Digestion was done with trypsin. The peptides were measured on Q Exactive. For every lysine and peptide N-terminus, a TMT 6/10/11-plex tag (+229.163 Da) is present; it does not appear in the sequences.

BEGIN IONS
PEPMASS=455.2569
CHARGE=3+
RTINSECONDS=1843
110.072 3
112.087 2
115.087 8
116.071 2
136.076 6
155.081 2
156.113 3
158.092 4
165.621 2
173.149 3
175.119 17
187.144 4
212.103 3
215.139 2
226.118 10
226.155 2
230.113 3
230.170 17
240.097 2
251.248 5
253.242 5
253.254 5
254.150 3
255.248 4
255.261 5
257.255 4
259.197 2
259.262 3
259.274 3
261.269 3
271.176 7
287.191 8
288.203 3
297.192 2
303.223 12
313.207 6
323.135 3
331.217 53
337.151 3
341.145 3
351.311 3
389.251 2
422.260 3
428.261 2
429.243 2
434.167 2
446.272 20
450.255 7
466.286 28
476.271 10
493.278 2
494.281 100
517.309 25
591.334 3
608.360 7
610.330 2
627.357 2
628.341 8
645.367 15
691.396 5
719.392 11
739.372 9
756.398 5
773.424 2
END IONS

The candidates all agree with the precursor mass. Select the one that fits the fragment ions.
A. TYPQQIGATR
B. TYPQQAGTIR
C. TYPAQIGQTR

Chosen: B (TYPQQAGTIR).

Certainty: 99%
Fragment assignments: 112.087 R-NH3 immonium, 136.076 Y immonium, 158.092 y1-NH3, 175.119 y1, 187.144 int. TI-CO, 212.103 int. AGT-H2O, 215.139 int. TI, 226.118 int. PQ, 230.113 int. AGT, 230.170 cleaved tag, 271.176 y2-NH3, 288.203 y2, 303.223 a1, 331.217 b1, 389.251 y3, 428.261 y4-H2O, 429.243 y4-NH3, 446.272 y4, 466.286 a2, 476.271 b2-H2O, 494.281 b2, 517.309 y5, 591.334 b3, 627.357 y6-H2O, 628.341 y6-NH3, 645.367 y6, 691.396 a4, 719.392 b4, 756.398 y7-NH3, 773.424 y7